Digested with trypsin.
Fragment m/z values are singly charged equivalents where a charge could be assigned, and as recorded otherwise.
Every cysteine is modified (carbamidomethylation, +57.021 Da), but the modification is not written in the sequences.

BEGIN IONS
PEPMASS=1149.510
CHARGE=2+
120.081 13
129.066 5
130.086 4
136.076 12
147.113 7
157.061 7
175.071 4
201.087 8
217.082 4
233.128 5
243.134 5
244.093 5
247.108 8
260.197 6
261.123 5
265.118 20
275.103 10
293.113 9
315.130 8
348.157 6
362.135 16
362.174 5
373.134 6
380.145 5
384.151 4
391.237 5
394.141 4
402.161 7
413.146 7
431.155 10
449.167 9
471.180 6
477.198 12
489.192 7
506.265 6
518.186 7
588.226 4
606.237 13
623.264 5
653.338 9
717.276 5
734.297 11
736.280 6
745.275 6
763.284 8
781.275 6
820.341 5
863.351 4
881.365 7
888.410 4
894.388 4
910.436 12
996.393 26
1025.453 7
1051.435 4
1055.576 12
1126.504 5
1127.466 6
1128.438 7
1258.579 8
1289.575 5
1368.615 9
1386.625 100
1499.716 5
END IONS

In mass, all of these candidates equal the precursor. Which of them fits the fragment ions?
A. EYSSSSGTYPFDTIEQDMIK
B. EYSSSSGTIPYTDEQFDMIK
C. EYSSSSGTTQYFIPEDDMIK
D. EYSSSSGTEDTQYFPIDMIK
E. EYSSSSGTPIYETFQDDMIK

(B)

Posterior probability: 0.99
Fragment ions: imm. F = 120.081, y1-NH3 = 130.086, imm. Y = 136.076, y1 = 147.113, int SS-H2O = 157.061, int SS = 175.071, int TD = 217.082, int PY-CO = 233.128, y2 = 260.197, int PY = 261.123, a2 = 265.118, b2-H2O = 275.103, b2 = 293.113, b3-H2O = 362.135, int PYT = 362.174, int DEQ = 373.134, b3 = 380.145, y3 = 391.237, int FDM = 394.141, b4-H2O = 449.167, int PYTD = 477.198, y4 = 506.265, int PYTDE = 606.237, y5 = 653.338, int PYTDEQ = 734.297, b9-H2O = 894.388, y7 = 910.436, y8 = 1025.453, y9 = 1126.504, y10 = 1289.575, y11-H2O = 1368.615, y11 = 1386.625, y12 = 1499.716